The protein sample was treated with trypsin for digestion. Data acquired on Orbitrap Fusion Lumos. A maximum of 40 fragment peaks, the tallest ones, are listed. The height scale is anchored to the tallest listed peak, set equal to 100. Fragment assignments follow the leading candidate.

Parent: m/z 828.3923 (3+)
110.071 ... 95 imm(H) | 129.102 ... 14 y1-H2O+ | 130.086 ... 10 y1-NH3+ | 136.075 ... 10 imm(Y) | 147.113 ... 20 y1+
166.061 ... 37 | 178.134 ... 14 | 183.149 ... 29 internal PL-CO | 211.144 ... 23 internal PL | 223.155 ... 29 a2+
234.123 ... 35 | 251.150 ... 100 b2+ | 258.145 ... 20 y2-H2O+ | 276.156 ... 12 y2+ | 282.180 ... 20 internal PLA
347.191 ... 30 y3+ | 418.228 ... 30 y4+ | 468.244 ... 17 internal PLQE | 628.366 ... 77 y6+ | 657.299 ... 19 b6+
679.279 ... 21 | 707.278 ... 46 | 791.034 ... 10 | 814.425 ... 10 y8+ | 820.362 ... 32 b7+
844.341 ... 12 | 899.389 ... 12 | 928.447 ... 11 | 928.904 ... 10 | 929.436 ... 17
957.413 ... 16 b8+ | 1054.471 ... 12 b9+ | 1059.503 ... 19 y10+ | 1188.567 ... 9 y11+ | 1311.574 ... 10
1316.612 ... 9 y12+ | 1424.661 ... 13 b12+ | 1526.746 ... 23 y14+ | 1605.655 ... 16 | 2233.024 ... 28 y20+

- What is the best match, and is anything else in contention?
  LHGDYAYHPLQEMNGEPLAAEK
Probability correct: 99%

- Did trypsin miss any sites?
  None.

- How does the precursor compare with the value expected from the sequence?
  -1.5 ppm, based on a calculated m/z of 828.3935.